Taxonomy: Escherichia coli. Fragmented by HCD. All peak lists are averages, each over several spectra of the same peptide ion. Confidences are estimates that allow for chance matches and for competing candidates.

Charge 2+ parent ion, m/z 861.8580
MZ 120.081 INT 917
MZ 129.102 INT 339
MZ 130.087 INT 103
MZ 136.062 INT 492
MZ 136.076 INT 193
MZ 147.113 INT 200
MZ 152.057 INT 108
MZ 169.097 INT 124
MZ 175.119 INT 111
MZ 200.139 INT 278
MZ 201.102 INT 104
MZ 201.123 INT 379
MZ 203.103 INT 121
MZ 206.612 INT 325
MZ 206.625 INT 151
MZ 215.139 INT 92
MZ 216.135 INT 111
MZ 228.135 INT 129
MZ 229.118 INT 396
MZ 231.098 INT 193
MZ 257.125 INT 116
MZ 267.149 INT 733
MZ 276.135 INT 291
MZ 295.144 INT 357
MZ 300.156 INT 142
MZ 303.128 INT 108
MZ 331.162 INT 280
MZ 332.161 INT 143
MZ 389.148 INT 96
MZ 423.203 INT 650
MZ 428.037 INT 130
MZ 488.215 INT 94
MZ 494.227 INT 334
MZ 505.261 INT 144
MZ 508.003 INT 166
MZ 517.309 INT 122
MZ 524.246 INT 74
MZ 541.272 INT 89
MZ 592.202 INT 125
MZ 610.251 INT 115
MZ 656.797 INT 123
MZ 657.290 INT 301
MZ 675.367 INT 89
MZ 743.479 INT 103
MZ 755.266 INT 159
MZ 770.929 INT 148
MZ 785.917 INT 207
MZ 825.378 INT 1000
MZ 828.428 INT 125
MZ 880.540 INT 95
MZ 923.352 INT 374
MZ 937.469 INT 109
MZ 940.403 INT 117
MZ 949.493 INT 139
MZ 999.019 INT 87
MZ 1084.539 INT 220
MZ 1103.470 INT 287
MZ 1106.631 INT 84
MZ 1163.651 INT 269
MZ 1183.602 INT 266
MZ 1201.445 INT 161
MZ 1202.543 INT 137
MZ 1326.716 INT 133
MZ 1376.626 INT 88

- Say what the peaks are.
  y1 +K 147.113
y4 +YDS(ph) 592.202
y5 +Y 755.266
y7 +PA 923.352
y9 +YD 1201.445
b2 +FF 295.144
b3 +Q 423.203
y1-H2O 129.102
y1-NH3 130.087
y2-H3PO4 216.135
y3-H3PO4 331.162
y4-H3PO4 494.227
y5-H3PO4 657.290
y7-H3PO4 825.378
y8-H3PO4 940.403
y9-H3PO4 1103.470
y10-H3PO4 1202.543
a2 267.149
internal PA 169.097
internal QV-CO 200.139
internal QV 228.135
internal FQ 276.135
internal PAY 332.161
internal PAYYD 610.251
immonium F 120.081
immonium Y 136.076

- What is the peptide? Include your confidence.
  {"FFQVYDPAYYDS(ph)K": 0.99}

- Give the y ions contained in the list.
  y1, y4, y5, y7 and y9.